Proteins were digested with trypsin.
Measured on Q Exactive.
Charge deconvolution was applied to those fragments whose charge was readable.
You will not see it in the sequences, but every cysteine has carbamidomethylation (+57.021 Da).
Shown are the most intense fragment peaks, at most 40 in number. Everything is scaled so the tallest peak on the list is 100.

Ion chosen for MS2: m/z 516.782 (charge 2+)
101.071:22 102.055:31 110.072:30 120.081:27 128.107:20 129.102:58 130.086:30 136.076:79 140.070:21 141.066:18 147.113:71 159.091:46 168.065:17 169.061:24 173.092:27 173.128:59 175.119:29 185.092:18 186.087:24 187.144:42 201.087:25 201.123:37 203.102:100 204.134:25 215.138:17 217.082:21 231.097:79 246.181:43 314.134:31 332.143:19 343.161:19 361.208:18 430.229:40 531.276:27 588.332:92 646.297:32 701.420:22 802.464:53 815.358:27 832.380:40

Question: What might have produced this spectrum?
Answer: TETIGAVDVK, firm

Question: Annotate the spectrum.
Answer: 147.113 y1; 246.181 y2; 361.208 y3; 588.332 y6; 701.420 y7; 802.464 y8; 231.097 b2; 332.143 b3; 129.102 y1-H2O; 130.086 y1-NH3; 314.134 b3-H2O; 203.102 a2; 343.161 internal-GAVD; 102.055 imm(E)